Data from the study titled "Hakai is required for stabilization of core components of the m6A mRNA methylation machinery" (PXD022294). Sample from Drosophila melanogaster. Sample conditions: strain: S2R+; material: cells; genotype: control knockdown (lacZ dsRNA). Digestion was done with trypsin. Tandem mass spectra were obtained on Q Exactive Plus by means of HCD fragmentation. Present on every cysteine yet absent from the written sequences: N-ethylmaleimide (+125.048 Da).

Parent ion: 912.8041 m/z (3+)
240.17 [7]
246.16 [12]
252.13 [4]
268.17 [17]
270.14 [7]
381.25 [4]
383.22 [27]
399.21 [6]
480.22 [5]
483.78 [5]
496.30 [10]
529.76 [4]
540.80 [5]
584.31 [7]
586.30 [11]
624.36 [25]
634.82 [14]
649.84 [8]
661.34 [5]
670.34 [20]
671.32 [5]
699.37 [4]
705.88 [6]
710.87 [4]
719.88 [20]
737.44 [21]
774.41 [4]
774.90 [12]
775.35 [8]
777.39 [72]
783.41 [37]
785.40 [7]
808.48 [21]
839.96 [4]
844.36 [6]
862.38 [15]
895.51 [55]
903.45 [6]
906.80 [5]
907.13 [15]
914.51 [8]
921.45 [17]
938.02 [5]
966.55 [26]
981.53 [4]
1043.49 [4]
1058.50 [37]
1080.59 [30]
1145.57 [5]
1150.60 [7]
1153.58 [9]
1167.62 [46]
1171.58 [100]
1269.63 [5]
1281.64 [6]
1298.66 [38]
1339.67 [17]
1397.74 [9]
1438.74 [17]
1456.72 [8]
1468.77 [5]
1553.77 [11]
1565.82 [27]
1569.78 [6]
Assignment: no confident match
Precursor neutral mass: 2735.390 Da